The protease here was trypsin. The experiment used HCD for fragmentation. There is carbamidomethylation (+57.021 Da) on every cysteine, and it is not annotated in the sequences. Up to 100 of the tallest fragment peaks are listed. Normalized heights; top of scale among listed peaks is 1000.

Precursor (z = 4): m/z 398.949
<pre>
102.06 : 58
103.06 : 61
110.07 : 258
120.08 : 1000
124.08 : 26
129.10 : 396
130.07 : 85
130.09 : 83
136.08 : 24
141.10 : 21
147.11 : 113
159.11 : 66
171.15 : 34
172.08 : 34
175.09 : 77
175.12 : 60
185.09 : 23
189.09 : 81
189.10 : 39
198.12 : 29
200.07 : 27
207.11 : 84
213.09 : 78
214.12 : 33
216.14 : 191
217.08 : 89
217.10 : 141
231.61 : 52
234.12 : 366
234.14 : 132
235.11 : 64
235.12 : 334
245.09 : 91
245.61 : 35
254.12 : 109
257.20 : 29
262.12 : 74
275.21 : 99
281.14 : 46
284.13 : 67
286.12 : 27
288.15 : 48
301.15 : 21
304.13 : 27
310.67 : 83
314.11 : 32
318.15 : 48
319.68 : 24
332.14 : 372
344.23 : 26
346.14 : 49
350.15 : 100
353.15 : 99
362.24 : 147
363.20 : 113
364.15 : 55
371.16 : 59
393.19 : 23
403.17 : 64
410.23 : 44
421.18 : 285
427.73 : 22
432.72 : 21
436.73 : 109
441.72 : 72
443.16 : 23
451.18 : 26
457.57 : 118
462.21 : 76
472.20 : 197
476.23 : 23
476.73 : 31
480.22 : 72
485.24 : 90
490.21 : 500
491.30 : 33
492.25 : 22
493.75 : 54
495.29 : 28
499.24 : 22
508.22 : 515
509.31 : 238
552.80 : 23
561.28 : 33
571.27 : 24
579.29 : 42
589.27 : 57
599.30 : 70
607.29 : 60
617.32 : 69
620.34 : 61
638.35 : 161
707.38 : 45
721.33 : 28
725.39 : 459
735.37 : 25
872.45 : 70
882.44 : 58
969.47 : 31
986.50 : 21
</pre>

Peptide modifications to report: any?
Modifications to report: none.

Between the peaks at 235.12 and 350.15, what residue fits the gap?
The interval measures 115.03 and matches aspartate (D), residue mass 115.03.

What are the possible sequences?
HPDASVNFSEFSKK, 99%

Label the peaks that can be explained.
{"y1": 147.11, "y2": 275.21, "y3": 362.24, "y4": 509.31, "y5": 638.35, "y5^2": 319.68, "y6": 725.39, "y6^2": 363.20, "y7": 872.45, "y7^2": 436.73, "y8": 986.50, "y8^2": 493.75, "b2": 235.12, "b3": 350.15, "b4": 421.18, "b5": 508.22, "b6": 607.29, "b7": 721.33, "y1-H2O": 129.10, "y1-NH3": 130.09, "y2-H2O": 257.20, "y3-H2O": 344.23, "y4-H2O": 491.30, "y5-H2O": 620.34, "y5-H2O^2": 310.67, "y6-H2O": 707.38, "y7-H2O^2": 427.73, "y8-NH3": 969.47, "y8-NH3^2": 485.24, "b3-H2O": 332.14, "b4-H2O": 403.17, "b5-H2O": 490.21, "b5-H2O^2": 245.61, "b6-H2O": 589.27, "a4": 393.19, "a5": 480.22, "a6": 579.29, "PD-CO internal": 185.09, "SE-CO internal": 189.09, "SK-H2O internal": 198.12, "FS-CO internal": 207.11, "PD internal": 213.09, "VN internal": 214.12, "SK internal": 216.14, "SE internal": 217.08, "FS-H2O internal": 217.10, "NF-CO internal": 234.12, "FS internal": 235.11, "NF internal": 262.12, "PDA internal": 284.13, "SVN internal": 301.15, "FSE-H2O internal": 346.14, "FSE internal": 364.15, "PDAS internal": 371.16, "SEFS internal": 451.18, "EFSK internal": 492.25, "imm. E": 102.06, "imm. H": 110.07, "imm. F": 120.08}

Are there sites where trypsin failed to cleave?
Missed cleavages: 1; C-terminal to K13.

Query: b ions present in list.
b2, b3, b4, b5, b6 and b7.

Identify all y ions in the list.
y1, y2, y3, y4, y5, y6, y7 and y8.